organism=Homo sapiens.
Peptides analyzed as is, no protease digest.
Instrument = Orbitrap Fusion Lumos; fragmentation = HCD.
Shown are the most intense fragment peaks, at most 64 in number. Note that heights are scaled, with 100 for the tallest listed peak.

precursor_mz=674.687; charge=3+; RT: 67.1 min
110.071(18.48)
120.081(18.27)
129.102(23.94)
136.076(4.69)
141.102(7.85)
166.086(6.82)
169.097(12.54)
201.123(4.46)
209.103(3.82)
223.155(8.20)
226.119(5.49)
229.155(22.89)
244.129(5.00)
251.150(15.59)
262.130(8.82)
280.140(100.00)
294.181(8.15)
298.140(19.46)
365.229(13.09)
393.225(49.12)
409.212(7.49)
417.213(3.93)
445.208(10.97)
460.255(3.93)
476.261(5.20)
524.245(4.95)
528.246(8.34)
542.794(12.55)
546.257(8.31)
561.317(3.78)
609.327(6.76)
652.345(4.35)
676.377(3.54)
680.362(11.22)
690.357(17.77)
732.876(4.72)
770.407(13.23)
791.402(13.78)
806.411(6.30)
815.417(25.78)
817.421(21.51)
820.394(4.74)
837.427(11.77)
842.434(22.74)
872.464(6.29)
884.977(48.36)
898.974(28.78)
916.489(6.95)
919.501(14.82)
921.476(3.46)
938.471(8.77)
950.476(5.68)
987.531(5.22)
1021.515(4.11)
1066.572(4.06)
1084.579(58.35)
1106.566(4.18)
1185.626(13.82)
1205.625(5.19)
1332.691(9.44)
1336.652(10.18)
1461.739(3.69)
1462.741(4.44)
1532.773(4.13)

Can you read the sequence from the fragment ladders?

At charge 3+, a precursor m/z of 674.687 gives a neutral mass of 2021.039 Da.

y ladder, read from the C-terminal end, beginning with water plus a proton (19.018):
y1 166.086: +147.068 = F
y2 294.181: +128.095 = K
y3 409.212: +115.031 = D
y5 609.327: +200.115 = a gap, perhaps L/I + S, or T + V
y6 680.362: +71.035 = A
y7 817.421: +137.059 = H
y8 916.489: +99.068 = V
y9 987.531: +71.042 = A
y10 1084.579: +97.048 = P
y11 1185.626: +101.047 = T
y12 1332.691: +147.065 = F
y13 1461.739: +129.048 = E
y14 1532.773: +71.034 = A
What remains between the final y ion and the whole peptide (MH+)? 489.27 = a stretch that the mass alone does not identify

The b-ion series, read from the N-terminus, with a start of 1.007 (one proton):
b(n) 280.140: +279.133 = a stretch that the mass alone does not identify
b(n) 393.225: +113.085 = L/I
b(n) 561.317: +168.092 = a gap, perhaps A + P
b(n) 690.357: +129.040 = E
b(n) 837.427: +147.070 = F
b(n) 938.471: +101.044 = T
b(n) 1106.566: +168.095 = a gap, perhaps A + P
b(n) 1205.625: +99.059 = V

Joining the ladders at b 393.225 and y 1532.773: 97.06 = P

Together the steps give <gap 279.133>LPAEFTPAVHA<gap 200.115>DKF, with each open stretch written as its mass. Any L could be I.

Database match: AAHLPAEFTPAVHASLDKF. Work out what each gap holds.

AAH accounts for the 279.133 gap (calc. 279.133).
SL accounts for the 200.115 gap (calc. 200.116).
Peptide mass: 2021.037 Da (calculated).

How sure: secure
Explained peaks: [(110.07, "H immonium"), (120.08, "F immonium"), (141.10, "int PA-CO"), (166.09, "y1"), (169.10, "int PA"), (201.12, "int SL"), (209.10, "int AH"), (223.16, "int HL-CO"), (244.13, "int DK"), (251.15, "int HL"), (262.13, "b3-H2O"), (280.14, "b3"), (294.18, "y2"), (298.14, "int PAE"), (365.23, "a4"), (393.23, "b4"), (409.21, "y3"), (417.21, "int FTPA"), (445.21, "int PAEF"), (476.26, "int PAVHA"), (542.79, "y10++"), (546.26, "int PAEFT"), (561.32, "b6"), (609.33, "y5"), (680.36, "y6"), (690.36, "b7"), (806.41, "y15-H2O++"), (815.42, "y15++"), (817.42, "y7"), (837.43, "b8"), (916.49, "y8"), (938.47, "b9"), (987.53, "y9"), (1066.57, "y10-H2O"), (1084.58, "y10"), (1106.57, "b11"), (1185.63, "y11"), (1205.63, "b12"), (1332.69, "y12"), (1461.74, "y13"), (1462.74, "y13 iso1"), (1532.77, "y14")]